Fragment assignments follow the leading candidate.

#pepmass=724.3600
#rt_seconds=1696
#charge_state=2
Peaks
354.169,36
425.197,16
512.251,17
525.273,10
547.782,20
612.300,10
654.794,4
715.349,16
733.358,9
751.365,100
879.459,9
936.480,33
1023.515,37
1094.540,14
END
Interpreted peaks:
525.27	y_5
751.37	y_7 +PE
879.46	y_8 +K
936.48	y_9 +G
1023.52	y_10 +S
512.25	y_10²⁺
1094.54	y_11 +A
547.78	y_11²⁺
612.30	y_12²⁺ +E
354.17	b_3 +(pyro)-QLE
425.20	b_4 +A
733.36	y_7-H2O
715.35	parent-H2O²⁺
Assignment: (pyro)-QLEASGKPESFSGK - 99%
Formula: C63H98N16O23
Theoretical neutral mass: 1446.6991 Da
Explained intensity: 99%
Bond coverage: 7 of 13
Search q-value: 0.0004
Observed mass: 1446.705 Da

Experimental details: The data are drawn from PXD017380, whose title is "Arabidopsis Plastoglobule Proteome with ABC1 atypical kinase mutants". This sample is of Arabidopsis thaliana origin. Conditions of this sample: strain: Col-0; time: 2.5 weeks growth; medium: soil, 16 hour photoperiod. Protein cleavage by trypsin. Instrument used: Q Exactive.